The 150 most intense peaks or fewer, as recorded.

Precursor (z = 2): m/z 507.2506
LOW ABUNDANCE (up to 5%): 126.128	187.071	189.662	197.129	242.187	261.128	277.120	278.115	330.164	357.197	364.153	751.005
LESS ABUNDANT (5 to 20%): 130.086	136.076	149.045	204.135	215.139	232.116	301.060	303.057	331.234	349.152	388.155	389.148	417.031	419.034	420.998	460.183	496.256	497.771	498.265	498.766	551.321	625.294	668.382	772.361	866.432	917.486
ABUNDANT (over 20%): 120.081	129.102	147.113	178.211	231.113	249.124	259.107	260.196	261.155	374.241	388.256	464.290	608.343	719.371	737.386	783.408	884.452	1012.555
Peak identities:
m/z 120.081: imm F
m/z 129.102: y1-H2O
m/z 130.086: y1-NH3
m/z 136.076: imm Y
m/z 147.113: y1
m/z 187.071: int. EG
m/z 242.187: y2-H2O
m/z 249.124: a2
m/z 259.107: b2-H2O
m/z 260.196: y2
m/z 277.120: b2
m/z 278.115: int. GYG
m/z 331.234: y3
m/z 349.152: int. GYGA
m/z 388.155: b3-H2O
m/z 388.256: y4
m/z 551.321: y5
m/z 608.343: y6
m/z 719.371: y7-H2O
m/z 737.386: y7
m/z 884.452: y8
Peptide: EFEGYGAIK
Estimated confidence: 99%
Molecular formula: C47H68N10O15
Theoretical neutral mass: 1012.4866 Da
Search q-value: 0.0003
Residues the ladder does not order: none

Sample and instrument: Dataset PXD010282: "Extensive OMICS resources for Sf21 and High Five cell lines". Organisms in this study: Spodoptera frugiperda and Trichoplusia ni. Conditions of this sample: strain: High Five; material: cells; extract: tryptic peptides, high pH reversed-phase prefractionated; method: MaxQuant Andromeda peak list, HCD FTMS. The enzyme used for digestion was trypsin. Where isotope peaks gave a fragment's charge, it was converted to its singly charged m/z.